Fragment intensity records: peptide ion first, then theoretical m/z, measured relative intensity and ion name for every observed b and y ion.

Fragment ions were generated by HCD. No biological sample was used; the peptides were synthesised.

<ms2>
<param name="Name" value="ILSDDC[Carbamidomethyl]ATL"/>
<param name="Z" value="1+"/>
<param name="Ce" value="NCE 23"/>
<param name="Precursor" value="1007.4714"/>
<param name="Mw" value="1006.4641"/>
<mz>227.175 429.234 464.217 544.261 579.244 694.271 704.292 775.329 781.303 876.377 894.387</mz>
<intensity>4 4 19 16 13 14 37 100 69 97 10</intensity>
<label>"b2" "b4" "y4" "b5" "y5" "y6" "b6" "b7" "y7" "b8" "y8"</label>
</ms2>

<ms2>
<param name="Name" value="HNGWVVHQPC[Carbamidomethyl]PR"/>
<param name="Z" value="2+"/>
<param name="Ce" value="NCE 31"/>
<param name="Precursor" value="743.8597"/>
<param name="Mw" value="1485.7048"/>
<mz>175.119 252.109 272.172 309.131 397.690 495.210 529.255 594.278 618.309 657.314 675.330 693.347 794.373 830.406 893.441 958.464 992.509 1178.589 1235.610 1349.653</mz>
<intensity>6 100 10 18 7 25 84 29 5 42 37 23 93 16 87 14 60 21 90 36</intensity>
<label>"y1" "b2" "y2" "b3" "y6²⁺" "b4" "y4" "b5" "y10²⁺" "y5" "y11²⁺" "b6" "y6" "b7" "y7" "b8" "y8" "y9" "y10" "y11"</label>
</ms2>

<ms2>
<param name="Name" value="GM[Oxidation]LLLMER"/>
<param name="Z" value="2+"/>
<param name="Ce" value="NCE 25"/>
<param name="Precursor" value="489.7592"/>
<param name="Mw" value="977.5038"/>
<mz>175.119 205.064 274.647 304.162 318.148 387.731 431.232 435.202 461.248 544.316 548.286 661.370 675.357 774.454 804.399</mz>
<intensity>6 68 1 8 50 3 15 36 5 6 83 75 1 100 1</intensity>
<label>"y1" "b2" "y4²⁺" "y2" "b3" "y6²⁺" "b4" "y3" "y7²⁺" "b5" "y4" "y5" "b6" "y6" "b7"</label>
</ms2>

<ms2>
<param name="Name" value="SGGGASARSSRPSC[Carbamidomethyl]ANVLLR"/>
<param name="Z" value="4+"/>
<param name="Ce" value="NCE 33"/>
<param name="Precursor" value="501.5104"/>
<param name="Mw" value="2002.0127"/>
<mz>145.061 175.119 202.082 259.104 288.203 366.175 401.287 500.355 505.944 515.279 529.623 558.634 582.313 601.320 614.398 620.327 636.846 639.334 685.436 695.318 752.339 1029.551</mz>
<intensity>13 7 2 1 2 1 3 1 1 1 1 4 5 20 1 99 1 100 1 1 1 1</intensity>
<label>"b2" "y1" "b3" "b4" "y2" "b9²⁺" "y3" "y4" "y13³⁺" "y9²⁺" "y14³⁺" "y15³⁺" "y16³⁺" "y17³⁺" "y5" "y18³⁺" "y11²⁺" "y19³⁺" "y6" "b15²⁺" "b16²⁺" "y9"</label>
</ms2>

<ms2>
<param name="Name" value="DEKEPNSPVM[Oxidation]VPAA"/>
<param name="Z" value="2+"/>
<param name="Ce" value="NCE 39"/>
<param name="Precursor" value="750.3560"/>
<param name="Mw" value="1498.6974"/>
<mz>161.092 245.077 258.145 357.213 373.172 400.675 449.201 498.735 502.214 504.249 572.253 599.267 700.370 800.342 996.463 998.498 1143.499</mz>
<intensity>9 6 100 7 4 3 5 2 18 1 1 2 1 10 4 1 2</intensity>
<label>"y2" "b2" "y3" "y4" "b3" "b7²⁺" "b8²⁺" "b9²⁺" "b4" "y5" "b10²⁺" "b5" "y7" "b7" "b9" "y10" "b10"</label>
</ms2>

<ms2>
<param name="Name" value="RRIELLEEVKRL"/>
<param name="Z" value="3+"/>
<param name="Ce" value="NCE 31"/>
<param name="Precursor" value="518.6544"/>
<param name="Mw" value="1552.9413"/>
<mz>132.102 278.172 455.777 520.298 633.880 644.409 773.452 886.536</mz>
<intensity>29 90 58 100 63 59 42 60</intensity>
<label>"y1" "b4²⁺" "b7²⁺" "b8²⁺" "b10²⁺" "y5" "y6" "y7"</label>
</ms2>

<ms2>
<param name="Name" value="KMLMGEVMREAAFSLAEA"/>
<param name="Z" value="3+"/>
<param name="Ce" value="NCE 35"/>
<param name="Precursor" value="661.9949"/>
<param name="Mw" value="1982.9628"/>
<mz>219.098 260.143 290.135 373.227 403.219 504.267 538.774 561.289 603.296 638.814 674.333 690.331 708.356 712.348 747.867 789.400 791.383 847.925 883.444 920.440 947.965 1076.541 1205.584 1276.621 1347.658</mz>
<intensity>20 7 9 9 1 8 2 2 4 19 54 5 1 1 42 4 100 26 19 1 2 2 1 2 2</intensity>
<label>"y2" "b2" "y3" "b3" "y4" "b4" "b9²⁺" "b5" "b10²⁺" "b11²⁺" "b12²⁺" "b6" "y7" "y13²⁺" "b13²⁺" "b7" "b14²⁺" "b15²⁺" "b16²⁺" "b8" "b17²⁺" "b9" "b10" "b11" "b12"</label>
</ms2>

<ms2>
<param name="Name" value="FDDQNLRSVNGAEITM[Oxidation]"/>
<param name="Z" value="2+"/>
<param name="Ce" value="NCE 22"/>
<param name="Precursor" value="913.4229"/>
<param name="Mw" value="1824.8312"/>
<mz>166.053 267.101 378.130 380.185 506.188 509.228 580.265 620.231 637.286 723.834 724.862 733.315 751.329 780.376 782.375 830.900 839.889 850.398 889.416 937.430 976.448 1075.517 1093.531 1189.560 1206.615 1246.581 1317.618 1320.658 1446.661 1559.745 1660.792</mz>
<intensity>17 100 1 31 3 19 4 1 12 25 1 6 17 16 4 34 1 2 11 5 4 36 6 13 2 3 19 1 19 32 3</intensity>
<label>"y1" "y2" "b3" "y3" "b4" "y4" "y5" "b5" "y6" "b13²⁺" "y13²⁺" "b6" "y7" "b14²⁺" "y14²⁺" "b15²⁺" "y15²⁺" "y8" "b7" "y9" "b8" "b9" "y10" "b10" "y11" "b11" "b12" "y12" "b13" "b14" "b15"</label>
</ms2>

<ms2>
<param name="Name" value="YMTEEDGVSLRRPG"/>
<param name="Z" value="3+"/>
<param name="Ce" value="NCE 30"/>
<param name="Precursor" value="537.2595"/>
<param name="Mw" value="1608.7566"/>
<mz>173.092 295.111 329.193 343.209 392.743 396.159 421.254 478.767 543.289 598.378 607.810 658.334 723.854</mz>
<intensity>1 5 1 1 1 1 25 5 11 1 13 100 21</intensity>
<label>"y2" "b2" "y3" "y6²⁺" "y7²⁺" "b3" "y8²⁺" "y9²⁺" "y10²⁺" "y5" "y11²⁺" "y12²⁺" "y13²⁺"</label>
</ms2>

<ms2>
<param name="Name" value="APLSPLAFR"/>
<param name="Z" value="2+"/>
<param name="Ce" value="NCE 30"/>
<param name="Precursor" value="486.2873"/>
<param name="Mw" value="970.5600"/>
<mz>169.097 175.119 282.181 302.184 322.187 345.700 369.213 393.224 450.769 506.309 603.361 690.393 803.477 900.530</mz>
<intensity>41 5 12 15 2 4 18 6 32 6 100 94 57 4</intensity>
<label>"b2" "y1" "b3" "y5²⁺" "y2" "y6²⁺" "b4" "y3" "y8²⁺" "y4" "y5" "y6" "y7" "y8"</label>
</ms2>

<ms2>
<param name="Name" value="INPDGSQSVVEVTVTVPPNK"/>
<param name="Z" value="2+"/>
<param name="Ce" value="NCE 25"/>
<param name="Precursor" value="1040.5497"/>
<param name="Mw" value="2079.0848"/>
<mz>228.134 358.208 455.261 554.330 584.267 655.377 712.326 754.446 799.358 855.493 898.427 926.986 954.562 984.008 997.495 1083.604 1126.537 1182.673 1225.606 1281.741 1368.773 1425.722 1496.832 1526.770 1583.864 1625.838 1640.885 1852.965</mz>
<intensity>4 1 61 2 2 5 3 3 1 7 4 100 4 5 2 8 1 16 4 6 9 2 4 1 1 2 4 2</intensity>
<label>"b2" "y3" "y4" "y5" "b6" "y6" "b7" "y7" "b8" "y8" "b9" "y18²⁺" "y9" "y19²⁺" "b10" "y10" "b11" "y11" "b12" "y12" "y13" "b14" "y14" "b15" "y15" "b16" "y16" "y18"</label>
</ms2>

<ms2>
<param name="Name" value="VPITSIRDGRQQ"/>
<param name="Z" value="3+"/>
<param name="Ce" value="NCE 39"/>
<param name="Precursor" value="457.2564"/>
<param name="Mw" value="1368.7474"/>
<mz>147.076 197.128 275.135 380.196 431.236 436.738 441.756 480.254 488.258 530.778 587.320 603.284 635.847</mz>
<intensity>6 7 2 1 1 3 1 10 30 100 85 13 33</intensity>
<label>"y1" "b2" "y2" "y6²⁺" "y3" "y7²⁺" "b8²⁺" "y8²⁺" "y4" "y9²⁺" "y10²⁺" "y5" "y11²⁺"</label>
</ms2>